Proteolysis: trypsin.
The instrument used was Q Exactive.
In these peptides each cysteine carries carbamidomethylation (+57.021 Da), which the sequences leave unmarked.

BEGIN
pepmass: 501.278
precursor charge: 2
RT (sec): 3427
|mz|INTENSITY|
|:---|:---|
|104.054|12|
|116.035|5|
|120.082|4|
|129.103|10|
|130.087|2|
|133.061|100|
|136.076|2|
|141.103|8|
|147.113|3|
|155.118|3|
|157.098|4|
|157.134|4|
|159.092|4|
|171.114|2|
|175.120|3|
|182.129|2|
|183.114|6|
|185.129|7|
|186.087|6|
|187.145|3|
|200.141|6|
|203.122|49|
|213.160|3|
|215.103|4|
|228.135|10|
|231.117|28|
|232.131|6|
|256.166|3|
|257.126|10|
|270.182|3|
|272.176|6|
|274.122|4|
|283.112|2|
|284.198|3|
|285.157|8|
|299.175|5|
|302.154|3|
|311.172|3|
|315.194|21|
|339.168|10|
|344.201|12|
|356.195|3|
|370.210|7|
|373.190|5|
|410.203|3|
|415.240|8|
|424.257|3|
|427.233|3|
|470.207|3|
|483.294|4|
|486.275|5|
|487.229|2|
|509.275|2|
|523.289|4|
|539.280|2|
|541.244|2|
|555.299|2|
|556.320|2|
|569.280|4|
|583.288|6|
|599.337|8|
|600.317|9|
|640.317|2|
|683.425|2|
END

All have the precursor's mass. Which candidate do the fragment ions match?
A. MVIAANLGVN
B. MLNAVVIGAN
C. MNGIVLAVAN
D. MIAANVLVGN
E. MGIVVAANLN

MVIAANLGVN, option A. Series b and y, matched ions: 7 for A, 1 for B, 1 for C, 2 for D and 2 for E.

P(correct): 99%
Ion assignments: [(133.06, "y1"), (232.13, "y2"), (231.12, "b2"), (344.20, "b3"), (415.24, "b4"), (486.28, "b5"), (600.32, "b6"), (116.04, "y1-NH3"), (215.10, "y2-NH3"), (583.29, "b6-NH3"), (203.12, "a2"), (129.10, "int GV-CO"), (157.10, "int GV"), (157.13, "int IA-CO"), (171.11, "int LG"), (185.13, "int IA"), (186.09, "int AN"), (200.14, "int NL-CO"), (213.16, "int VI"), (228.14, "int NL"), (256.17, "int IAA"), (257.13, "int AAN"), (270.18, "int LGV"), (284.20, "int VIA"), (285.16, "int NLG"), (299.18, "int ANL"), (356.20, "int ANLG"), (370.21, "int IAAN"), (104.05, "M immonium")]